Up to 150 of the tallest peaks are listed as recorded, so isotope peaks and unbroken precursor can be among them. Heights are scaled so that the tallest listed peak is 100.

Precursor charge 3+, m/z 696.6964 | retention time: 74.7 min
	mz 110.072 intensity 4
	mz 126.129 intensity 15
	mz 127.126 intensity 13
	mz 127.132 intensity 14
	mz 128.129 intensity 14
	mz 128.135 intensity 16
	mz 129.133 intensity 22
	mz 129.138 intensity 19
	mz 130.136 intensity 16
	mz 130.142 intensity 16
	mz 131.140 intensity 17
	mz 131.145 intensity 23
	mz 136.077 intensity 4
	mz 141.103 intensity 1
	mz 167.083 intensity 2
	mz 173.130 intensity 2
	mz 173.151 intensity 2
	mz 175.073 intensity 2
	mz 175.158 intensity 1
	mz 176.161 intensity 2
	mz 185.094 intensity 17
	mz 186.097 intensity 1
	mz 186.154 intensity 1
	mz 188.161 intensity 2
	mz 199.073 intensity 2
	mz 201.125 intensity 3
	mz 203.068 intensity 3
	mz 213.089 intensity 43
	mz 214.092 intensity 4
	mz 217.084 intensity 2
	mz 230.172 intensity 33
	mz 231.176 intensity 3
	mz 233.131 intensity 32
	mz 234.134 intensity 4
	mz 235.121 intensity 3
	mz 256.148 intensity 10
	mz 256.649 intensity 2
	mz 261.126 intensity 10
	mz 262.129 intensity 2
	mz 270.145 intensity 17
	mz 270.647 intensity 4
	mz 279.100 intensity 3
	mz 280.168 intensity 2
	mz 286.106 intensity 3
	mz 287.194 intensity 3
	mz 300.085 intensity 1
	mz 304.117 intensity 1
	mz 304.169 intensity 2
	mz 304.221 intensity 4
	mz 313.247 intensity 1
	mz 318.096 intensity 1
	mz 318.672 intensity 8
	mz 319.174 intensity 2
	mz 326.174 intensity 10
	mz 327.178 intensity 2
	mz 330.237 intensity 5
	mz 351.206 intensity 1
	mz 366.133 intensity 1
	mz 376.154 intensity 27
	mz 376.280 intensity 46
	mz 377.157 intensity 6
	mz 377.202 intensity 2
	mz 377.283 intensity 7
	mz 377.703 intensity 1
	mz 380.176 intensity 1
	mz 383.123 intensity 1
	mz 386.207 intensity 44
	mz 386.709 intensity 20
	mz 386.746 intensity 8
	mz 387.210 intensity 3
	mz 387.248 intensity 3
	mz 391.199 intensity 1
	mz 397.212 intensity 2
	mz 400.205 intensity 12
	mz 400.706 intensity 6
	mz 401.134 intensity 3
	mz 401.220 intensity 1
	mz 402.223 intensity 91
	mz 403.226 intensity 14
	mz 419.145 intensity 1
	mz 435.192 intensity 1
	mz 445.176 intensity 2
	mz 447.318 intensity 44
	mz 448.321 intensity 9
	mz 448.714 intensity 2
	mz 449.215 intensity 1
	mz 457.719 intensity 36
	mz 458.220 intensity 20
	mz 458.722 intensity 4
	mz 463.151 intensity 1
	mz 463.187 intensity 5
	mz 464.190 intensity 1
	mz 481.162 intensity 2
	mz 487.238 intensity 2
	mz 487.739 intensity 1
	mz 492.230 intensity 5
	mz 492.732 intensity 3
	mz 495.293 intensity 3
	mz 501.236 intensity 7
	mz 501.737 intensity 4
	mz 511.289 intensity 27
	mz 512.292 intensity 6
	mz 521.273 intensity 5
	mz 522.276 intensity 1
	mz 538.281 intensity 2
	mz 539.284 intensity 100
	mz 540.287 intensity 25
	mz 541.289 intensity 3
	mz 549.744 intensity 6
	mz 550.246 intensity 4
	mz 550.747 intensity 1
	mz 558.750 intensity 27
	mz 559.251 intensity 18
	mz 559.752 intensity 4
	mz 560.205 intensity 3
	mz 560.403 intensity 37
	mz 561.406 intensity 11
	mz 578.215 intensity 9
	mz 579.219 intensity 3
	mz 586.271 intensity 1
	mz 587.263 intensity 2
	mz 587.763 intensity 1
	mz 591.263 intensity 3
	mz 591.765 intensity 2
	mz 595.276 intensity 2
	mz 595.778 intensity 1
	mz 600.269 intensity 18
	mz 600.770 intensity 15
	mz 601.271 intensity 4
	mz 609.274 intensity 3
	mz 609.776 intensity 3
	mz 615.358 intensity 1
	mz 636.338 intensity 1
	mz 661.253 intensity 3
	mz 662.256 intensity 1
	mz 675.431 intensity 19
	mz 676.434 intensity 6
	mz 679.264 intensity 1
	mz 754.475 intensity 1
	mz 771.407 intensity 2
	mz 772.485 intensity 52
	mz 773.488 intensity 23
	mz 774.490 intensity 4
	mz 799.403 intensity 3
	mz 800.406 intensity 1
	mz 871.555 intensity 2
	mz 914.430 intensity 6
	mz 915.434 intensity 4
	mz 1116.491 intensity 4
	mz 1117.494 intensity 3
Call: [+229.1629]-GDHPYDSDTVPDLAK[+229.1629]
Estimated confidence: 0.99
Mods: a TMT 6/10/11-plex tag on the N-terminus and a TMT 6/10/11-plex tag on K15
Elemental formula: C86[13C]8H144N20[15N]2O31
Mass error: +4.6 ppm
Intensity explained: 89%
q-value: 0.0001
Organism: Desulfitobacterium hafniense
Observed mass: 2087.067 Da
Marked peaks: 539.284 b3 | 402.223 b2 | 772.485 y5 | 376.280 y1 | 447.318 y2 | 213.089 PD internal | 560.403 y3 | 457.719 b6^2+ | 230.172 whole tag | 233.131 PY-CO internal | 511.289 a3 | 376.154 PYD internal | 558.750 b8^2+ | 540.287 b3 13C | 773.488 y5 13C | 131.145 reporter ion | 129.133 reporter ion | 458.220 b6^2+ 13C | 129.138 reporter ion | 675.431 y4 | 600.269 b9-H2O^2+ | 559.251 b8^2+ 13C | 270.145 b3^2+ | 131.140 reporter ion | 185.094 PD-CO internal | 128.135 reporter ion | 130.142 reporter ion | 130.136 reporter ion | 126.129 reporter ion | 600.770 b9-H2O^2+ 13C | 128.129 reporter ion | 403.226 b2 13C | 127.132 reporter ion | 127.126 reporter ion | 400.205 b5^2+ | 561.406 y3 13C | 261.126 PY internal | 326.174 PDL internal | 578.215 PYDSD internal | 448.321 y2 13C | 318.672 b4^2+ | 386.746 y5^2+ | 377.283 y1 13C | 501.236 b7^2+ | 676.434 y4 13C | 549.744 b8-H2O^2+ | 914.430 b6 | 512.292 a3 13C | 377.157 PYD internal 13C | 400.706 b5^2+ 13C | 521.273 b3-H2O | 463.187 PYDS internal | 492.230 b7-H2O^2+ | 559.752 b8^2+ 13C2 | 234.134 PY-CO internal 13C | 110.072 imm. H | 214.092 PD internal 13C | 550.246 b8-H2O^2+ 13C | 136.077 imm. Y | 458.722 b6^2+ 13C2 | 270.647 b3^2+ 13C | 774.490 y5 13C2 | 501.737 b7^2+ 13C | 1116.491 b8 | 601.271 b9-H2O^2+ 13C2 | 915.434 b6 13C | 387.248 y5^2+ 13C | 203.068 DS internal | 286.106 SDT-H2O internal | 279.100 YD internal | 609.274 b9^2+ | 579.219 PYDSD internal 13C | 231.176 whole tag 13C | 201.125 TV internal | 235.121 HP internal | 287.194 b1 | 1117.494 b8 13C | 541.289 b3 13C2 | 799.403 b5 | 609.776 b9^2+ 13C | 492.732 b7-H2O^2+ 13C | 319.174 b4^2+ 13C | 448.714 b6-H2O^2+ | 173.130 TV-CO internal | 397.212 PDLA internal | 771.407 a5 | 199.073 DT-H2O internal | 481.162 YDSD internal | 871.555 y6 | 327.178 PDL internal 13C | 175.073 DS-CO internal | 217.084 DT internal | 262.129 PY internal 13C | 636.338 b4 | 300.085 DSD-H2O internal | 186.097 PD-CO internal 13C | 754.475 y5-H2O | 318.096 DSD internal | 679.264 PYDSDT internal | 522.276 b3-H2O 13C | 366.133 YDS internal | 464.190 PYDS internal 13C | 550.747 b8-H2O^2+ 13C2 | 419.145 DSDT internal | 800.406 b5 13C | 391.199 b5-H2O^2+ | 304.117 SDT internal | 449.215 b6-H2O^2+ 13C

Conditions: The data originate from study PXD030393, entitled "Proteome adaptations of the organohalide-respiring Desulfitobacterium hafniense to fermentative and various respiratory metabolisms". Taxon: Desulfitobacterium hafniense DCB-2. Sample details: strain: DCB-2; material: cells; extract: OFF-Gel peptide fraction; fraction: 01. Proteins were digested with trypsin. Fragmentation was carried out by HCD, with Orbitrap Fusion Lumos as the instrument.